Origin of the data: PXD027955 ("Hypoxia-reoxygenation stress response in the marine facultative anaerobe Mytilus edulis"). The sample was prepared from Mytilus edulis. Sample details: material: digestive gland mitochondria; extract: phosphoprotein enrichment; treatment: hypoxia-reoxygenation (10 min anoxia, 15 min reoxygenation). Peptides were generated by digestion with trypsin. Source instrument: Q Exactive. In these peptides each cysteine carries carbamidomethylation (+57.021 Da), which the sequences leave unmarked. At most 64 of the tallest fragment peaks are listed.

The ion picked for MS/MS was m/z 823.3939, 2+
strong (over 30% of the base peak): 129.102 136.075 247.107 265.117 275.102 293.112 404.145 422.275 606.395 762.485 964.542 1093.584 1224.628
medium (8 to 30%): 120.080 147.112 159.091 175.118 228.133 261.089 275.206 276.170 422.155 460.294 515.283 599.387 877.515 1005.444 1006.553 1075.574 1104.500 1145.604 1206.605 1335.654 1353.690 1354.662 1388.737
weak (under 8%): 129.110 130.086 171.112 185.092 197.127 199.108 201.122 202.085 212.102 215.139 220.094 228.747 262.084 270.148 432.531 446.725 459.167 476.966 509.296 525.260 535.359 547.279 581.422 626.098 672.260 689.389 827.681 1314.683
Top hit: EYEMESDGVALFKK, 0.99
Molecular formula: C73H112N16O25S
Theoretical neutral mass: 1644.7705 Da
Mass error: +1.7 ppm
Source protein: Protein disulfide-isomerase (MEDL_49254, A0A8S3TYR7)
Protein positions: 191-204
Matched peaks:
120.08: imm. F
129.10: y1-H2O
130.09: y1-NH3
136.08: imm. Y
147.11: y1
171.11: int. VA
228.13: int. GVA
261.09: int. EM
265.12: a2
275.10: b2-H2O
275.21: y2
276.17: int. FK
293.11: b2
404.15: b3-H2O
422.16: b3
422.28: y3
460.29: int. ALFK
535.36: y4
606.40: y5
762.49: y7
877.52: y8
964.54: y9
1075.57: y10-H2O
1093.58: y10
1206.61: y11-H2O
1224.63: y11
1335.65: y12-H2O